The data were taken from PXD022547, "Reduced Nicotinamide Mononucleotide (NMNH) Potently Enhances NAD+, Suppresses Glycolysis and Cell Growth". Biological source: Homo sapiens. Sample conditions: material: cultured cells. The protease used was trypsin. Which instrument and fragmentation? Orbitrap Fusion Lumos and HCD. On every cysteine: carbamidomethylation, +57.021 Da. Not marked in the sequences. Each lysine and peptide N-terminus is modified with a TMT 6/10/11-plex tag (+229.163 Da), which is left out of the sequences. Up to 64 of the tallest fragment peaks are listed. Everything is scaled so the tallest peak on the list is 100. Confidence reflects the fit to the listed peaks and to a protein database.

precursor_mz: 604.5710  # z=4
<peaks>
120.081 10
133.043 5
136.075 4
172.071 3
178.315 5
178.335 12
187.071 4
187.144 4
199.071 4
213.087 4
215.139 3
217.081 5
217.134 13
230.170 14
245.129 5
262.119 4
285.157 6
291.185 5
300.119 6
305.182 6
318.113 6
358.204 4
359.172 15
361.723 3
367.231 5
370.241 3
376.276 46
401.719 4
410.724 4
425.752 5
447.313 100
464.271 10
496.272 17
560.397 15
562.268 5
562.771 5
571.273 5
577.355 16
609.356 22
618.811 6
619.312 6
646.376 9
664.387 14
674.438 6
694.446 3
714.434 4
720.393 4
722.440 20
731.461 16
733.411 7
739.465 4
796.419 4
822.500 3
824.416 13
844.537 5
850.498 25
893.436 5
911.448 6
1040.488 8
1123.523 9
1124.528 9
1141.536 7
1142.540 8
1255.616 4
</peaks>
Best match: FSLSCSETLMGELGNIAK (0.99)
PTMs: only the fixed ones; Formula: C99[13C]8H177N23[15N]2O33S2; Theoretical neutral mass: 2414.2591 Da; Explained intensity: 62%; Bonds covered: 13 of 17; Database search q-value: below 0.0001; Neutral mass: 2414.255 Da
Peak assignments: 376.276 [y1] | 447.313 [y2] | 560.397 [y3] | 674.438 [y4] | 731.461 [y5] | 844.537 [y6] | 796.419 [y13(2+)] | 464.271 [b2] | 577.355 [b3] | 664.387 [b4] | 824.416 [b5] | 911.448 [b6] | 1040.488 [b7] | 1141.536 [b8] | 714.434 [y5-17] | 646.376 [b4-18] | 893.436 [b6-18] | 1123.523 [b8-18] | 172.071 [GN internal] | 187.071 [GE internal] | 187.144 [TL-28 internal] | 199.071 [SE-18 internal] | 215.139 [TL internal] | 217.081 [SE internal] | 245.129 [LM internal] | 285.157 [LGN internal] | 318.113 [MGE internal] | 120.081 [imm. F] | 133.043 [imm. C(cam)] | 230.170 [whole tag] | 1124.528 [b8-18+i] | 1142.540 [b8+i]